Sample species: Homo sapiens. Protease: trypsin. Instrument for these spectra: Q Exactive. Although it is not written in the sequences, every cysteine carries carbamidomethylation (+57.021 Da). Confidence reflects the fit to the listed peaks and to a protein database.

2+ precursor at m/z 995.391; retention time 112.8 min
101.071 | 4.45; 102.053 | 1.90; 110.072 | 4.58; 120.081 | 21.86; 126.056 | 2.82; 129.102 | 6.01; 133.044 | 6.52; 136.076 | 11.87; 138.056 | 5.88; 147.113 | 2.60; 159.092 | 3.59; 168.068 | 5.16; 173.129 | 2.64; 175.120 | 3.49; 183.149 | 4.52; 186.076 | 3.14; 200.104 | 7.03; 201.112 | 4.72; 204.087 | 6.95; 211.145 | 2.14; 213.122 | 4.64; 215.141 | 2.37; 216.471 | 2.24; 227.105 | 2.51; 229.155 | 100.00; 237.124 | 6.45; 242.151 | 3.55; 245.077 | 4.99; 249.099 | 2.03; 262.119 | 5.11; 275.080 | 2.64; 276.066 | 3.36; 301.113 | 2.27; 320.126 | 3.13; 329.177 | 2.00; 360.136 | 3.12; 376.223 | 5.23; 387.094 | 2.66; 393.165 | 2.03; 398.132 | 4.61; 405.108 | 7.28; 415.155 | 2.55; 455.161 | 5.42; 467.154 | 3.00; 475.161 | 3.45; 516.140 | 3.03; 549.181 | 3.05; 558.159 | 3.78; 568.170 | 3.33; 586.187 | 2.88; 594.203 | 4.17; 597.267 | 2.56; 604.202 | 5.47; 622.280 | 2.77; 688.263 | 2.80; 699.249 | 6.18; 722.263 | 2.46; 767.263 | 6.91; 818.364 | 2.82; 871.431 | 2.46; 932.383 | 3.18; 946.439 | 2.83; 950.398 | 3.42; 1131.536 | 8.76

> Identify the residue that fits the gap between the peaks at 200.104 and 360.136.
It works out to 160.032, which fits cysteine (C) with carbamidomethylation (residue mass 160.031).

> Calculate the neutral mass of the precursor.
That works out to 1988.767 Da: (m/z − 1.00728) × 2.

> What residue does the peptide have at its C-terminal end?
The residue is leucine or isoleucine (L/I).

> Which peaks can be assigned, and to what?
229.16 [y2]; 376.22 [y3]; 950.40 [y8]; 200.10 [b2]; 360.14 [b3]; 475.16 [b4]; 604.20 [b5]; 767.26 [b6]; 211.15 [y2-H2O]; 932.38 [y8-H2O]; 586.19 [b5-H2O]; 242.15 [internal IQ]; 245.08 [internal DE]; 275.08 [internal NC]; 276.07 [internal CD]; 301.11 [internal QGD]; 387.09 [internal CDE-H2O]; 405.11 [internal CDE]; 415.16 [internal QGDN]; 568.17 [internal CDEY]; 101.07 [imm Q]; 120.08 [imm F]; 133.04 [imm C(cam)]; 136.08 [imm Y]

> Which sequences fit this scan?
AQCDEYCIQGDNCFPI (confidence 0.99)